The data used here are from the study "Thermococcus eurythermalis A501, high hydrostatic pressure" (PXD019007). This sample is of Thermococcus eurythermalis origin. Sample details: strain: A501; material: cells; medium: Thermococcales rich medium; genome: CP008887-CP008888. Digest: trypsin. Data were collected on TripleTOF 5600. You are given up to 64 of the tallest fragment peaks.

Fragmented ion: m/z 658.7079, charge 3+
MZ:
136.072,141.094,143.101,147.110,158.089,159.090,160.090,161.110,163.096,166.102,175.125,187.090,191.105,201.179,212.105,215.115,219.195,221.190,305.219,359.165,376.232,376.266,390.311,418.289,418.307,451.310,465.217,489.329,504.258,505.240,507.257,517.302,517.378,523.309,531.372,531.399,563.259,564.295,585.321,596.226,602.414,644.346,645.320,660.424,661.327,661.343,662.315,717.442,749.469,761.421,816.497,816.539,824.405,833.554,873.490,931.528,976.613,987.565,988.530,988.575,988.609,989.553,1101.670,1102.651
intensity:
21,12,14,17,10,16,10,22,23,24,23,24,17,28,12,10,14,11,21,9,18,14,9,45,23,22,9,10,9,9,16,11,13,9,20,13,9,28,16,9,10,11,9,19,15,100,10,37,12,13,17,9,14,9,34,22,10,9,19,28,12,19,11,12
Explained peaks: 564.295 = y6 | 661.343 = y7 +P | 873.490 = y9 +IV | 418.289 = b1 +(+304.21)-L | 531.372 = b2 +L | 660.424 = b3 +E | 717.442 = b4 +G | 816.497 = b5 +V | 931.528 = b6 +D | 988.575 = b7 +G | 987.565 = p²⁺
Sequence: (+304.21)-LLEGVDGIIVPGGFGAR (confidence 0.90)
Theoretical neutral mass: 1973.1253 Da; From protein: CTP synthase (pyrG, A0A097QUU1); Location: 339-355; Measured neutral mass: 1973.102 Da; Stretches of unproven order: I9-V10, G12-R17